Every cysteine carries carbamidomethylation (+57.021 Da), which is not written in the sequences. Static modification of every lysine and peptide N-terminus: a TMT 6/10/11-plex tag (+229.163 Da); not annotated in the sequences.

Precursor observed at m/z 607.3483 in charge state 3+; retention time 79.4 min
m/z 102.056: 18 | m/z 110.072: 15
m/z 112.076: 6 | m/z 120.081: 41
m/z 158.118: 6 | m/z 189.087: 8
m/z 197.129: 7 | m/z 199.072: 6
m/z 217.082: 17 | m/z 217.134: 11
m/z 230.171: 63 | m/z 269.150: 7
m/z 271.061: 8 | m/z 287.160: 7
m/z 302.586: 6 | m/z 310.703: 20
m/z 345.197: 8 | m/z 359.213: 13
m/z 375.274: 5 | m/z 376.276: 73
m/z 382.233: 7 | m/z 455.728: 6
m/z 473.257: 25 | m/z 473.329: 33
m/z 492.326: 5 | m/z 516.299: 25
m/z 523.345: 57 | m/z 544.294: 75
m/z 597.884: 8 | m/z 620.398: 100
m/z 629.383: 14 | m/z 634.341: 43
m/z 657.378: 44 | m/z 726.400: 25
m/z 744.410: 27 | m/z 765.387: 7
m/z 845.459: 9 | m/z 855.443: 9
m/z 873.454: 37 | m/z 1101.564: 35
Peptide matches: {"ENALSELDVPFK": 0.99}
PTMs: only the fixed ones
Molecular formula: C77[13C]8H136N16[15N]2O25
Precursor error: +5.4 ppm
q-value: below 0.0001
Protein's organism: Mus musculus
Peak identities:
m/z 102.056: 18 <E immonium> | m/z 110.072: 15 <unassigned>
m/z 112.076: 6 <unassigned> | m/z 120.081: 41 <F immonium>
m/z 158.118: 6 <unassigned> | m/z 189.087: 8 <int. SE-CO>
m/z 197.129: 7 <int. VP> | m/z 199.072: 6 <int. SE-H2O>
m/z 217.082: 17 <int. SE> | m/z 217.134: 11 <unassigned>
m/z 230.171: 63 <intact tag> | m/z 269.150: 7 <unassigned>
m/z 271.061: 8 <unassigned> | m/z 287.160: 7 <unassigned>
m/z 302.586: 6 <unassigned> | m/z 310.703: 20 <y(3)++>
m/z 345.197: 8 <unassigned> | m/z 359.213: 13 <b(1)+>
m/z 375.274: 5 <unassigned> | m/z 376.276: 73 <y(1)+>
m/z 382.233: 7 <unassigned> | m/z 455.728: 6 <unassigned>
m/z 473.257: 25 <b(2)+> | m/z 473.329: 33 <unassigned>
m/z 492.326: 5 <unassigned> | m/z 516.299: 25 <a(3)+>
m/z 523.345: 57 <y(2)+> | m/z 544.294: 75 <b(3)+>
m/z 597.884: 8 <unassigned> | m/z 620.398: 100 <y(3)+>
m/z 629.383: 14 <a(4)+> | m/z 634.341: 43 <unassigned>
m/z 657.378: 44 <b(4)+> | m/z 726.400: 25 <b(5)-H2O+>
m/z 744.410: 27 <b(5)+> | m/z 765.387: 7 <unassigned>
m/z 845.459: 9 <a(6)+> | m/z 855.443: 9 <b(6)-H2O+>
m/z 873.454: 37 <b(6)+> | m/z 1101.564: 35 <b(8)+>

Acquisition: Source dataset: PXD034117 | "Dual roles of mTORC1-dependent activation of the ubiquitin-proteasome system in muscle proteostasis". The sample comes from Mus musculus. Experimental condition: material: skeletal muscle. The proteins underwent trypsin digestion. For these measurements the instrument was Q Exactive HF.